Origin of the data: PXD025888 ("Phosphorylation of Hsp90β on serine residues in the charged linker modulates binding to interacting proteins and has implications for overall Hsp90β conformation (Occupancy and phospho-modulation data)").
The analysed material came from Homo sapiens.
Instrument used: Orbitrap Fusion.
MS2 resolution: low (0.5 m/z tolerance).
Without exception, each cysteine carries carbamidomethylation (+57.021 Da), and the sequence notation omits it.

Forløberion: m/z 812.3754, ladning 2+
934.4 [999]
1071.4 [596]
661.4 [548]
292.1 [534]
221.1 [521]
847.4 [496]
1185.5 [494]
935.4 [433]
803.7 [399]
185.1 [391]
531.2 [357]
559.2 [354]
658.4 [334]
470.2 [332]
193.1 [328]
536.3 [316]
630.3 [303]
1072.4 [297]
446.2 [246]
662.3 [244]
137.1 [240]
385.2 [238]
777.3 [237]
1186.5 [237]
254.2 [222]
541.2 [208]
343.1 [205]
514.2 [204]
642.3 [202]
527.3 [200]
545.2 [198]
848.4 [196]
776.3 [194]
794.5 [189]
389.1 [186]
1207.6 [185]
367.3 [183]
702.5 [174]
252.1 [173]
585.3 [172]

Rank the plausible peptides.
GYAFNHSADFETVR(+10.01) [very strong]

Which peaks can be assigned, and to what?
185.1 → y1
193.1 → a2
221.1 → b2
292.1 → b3
367.3 → y3-H2O
385.2 → y3
389.1 → b7++
514.2 → y4
527.3 → y9-H2O++
536.3 → y9++
661.4 → y5
702.5 → y12++
776.3 → y6
777.3 → b7
803.7 → precursor-H2O++
847.4 → y7
848.4 → b8
934.4 → y8
935.4 → y8 iso1
1071.4 → y9
1072.4 → y9 iso1
1185.5 → y10
1186.5 → y10 iso1

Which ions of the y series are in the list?
y1, y3, y4, y5, y6, y7, y8, y9, y10 and y12.

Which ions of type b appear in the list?
b2, b3, b7 and b8.

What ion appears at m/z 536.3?
mz=536.3; ion=y9++; description=the last 9 residues (HSADFETVR), charge 2+